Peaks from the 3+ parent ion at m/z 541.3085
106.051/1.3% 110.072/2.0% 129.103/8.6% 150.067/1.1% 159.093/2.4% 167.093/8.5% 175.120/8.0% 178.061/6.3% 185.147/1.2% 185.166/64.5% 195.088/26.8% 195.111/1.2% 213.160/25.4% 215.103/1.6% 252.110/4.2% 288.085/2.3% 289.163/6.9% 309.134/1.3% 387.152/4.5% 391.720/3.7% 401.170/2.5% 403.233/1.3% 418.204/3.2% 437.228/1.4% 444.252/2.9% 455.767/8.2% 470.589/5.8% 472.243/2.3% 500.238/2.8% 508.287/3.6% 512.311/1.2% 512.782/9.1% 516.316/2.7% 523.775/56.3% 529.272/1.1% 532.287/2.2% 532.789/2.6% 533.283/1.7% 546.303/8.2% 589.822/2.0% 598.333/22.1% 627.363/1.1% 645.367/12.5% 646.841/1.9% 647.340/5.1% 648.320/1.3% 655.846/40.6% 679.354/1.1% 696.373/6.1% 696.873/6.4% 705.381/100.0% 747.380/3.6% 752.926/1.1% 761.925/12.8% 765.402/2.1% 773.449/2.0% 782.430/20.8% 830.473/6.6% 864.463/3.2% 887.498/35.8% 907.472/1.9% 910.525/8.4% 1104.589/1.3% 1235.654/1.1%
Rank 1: VIVDDGIKHVKENR (confident, 99%)
Modifications: none
Formula: C70H120N22O22
Theoretical neutral mass: 1620.8948 Da
Precursor error: +5.5 ppm
Explained intensity: 66%
Order taken from the database: D5-G6
Labelled peaks: 705.381 = y12++, 185.166 = a2+, 655.846 = y11++, 213.160 = b2+, 598.333 = y10++, 782.430 = y6+, 761.925 = y13++, 645.367 = y5+, 910.525 = y7+, 455.767 = y7++, 546.303 = y4+, 175.120 = y1+, 289.163 = y2+, 696.873 = y12-NH3++, 696.373 = y12-H2O++, 470.589 = y12+++, 647.340 = y11-NH3++, 387.152 = VDDG internal, 391.720 = y6++, 508.287 = y13+++, 418.204 = y3+, 401.170 = DDGI internal, 288.085 = DDG internal, 765.402 = y6-NH3+, 589.822 = y10-NH3++, 110.072 = Imm-H, 646.841 = y11-H2O++, 215.103 = VD internal, 512.311 = y8++, 627.363 = y5-H2O+, 529.272 = y4-NH3+, 752.926 = y13-H2O++

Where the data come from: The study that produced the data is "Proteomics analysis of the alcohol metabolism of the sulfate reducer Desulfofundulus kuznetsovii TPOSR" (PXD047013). Organism: Desulfofundulus sp. TPOSR. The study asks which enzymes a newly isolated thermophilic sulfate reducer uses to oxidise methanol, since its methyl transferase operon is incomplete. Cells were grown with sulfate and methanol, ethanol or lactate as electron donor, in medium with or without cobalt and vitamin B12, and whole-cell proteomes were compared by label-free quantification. Sample details: strain: TPOSR (DSM 110707); genome: GCF_011393055.1; material: cells; treatment: lactate (20 mM) as electron donor; time: mid-exponential phase. The digest was prepared with trypsin. The mass spectrometer used was Orbitrap Exploris 480, with HCD as the fragmentation method.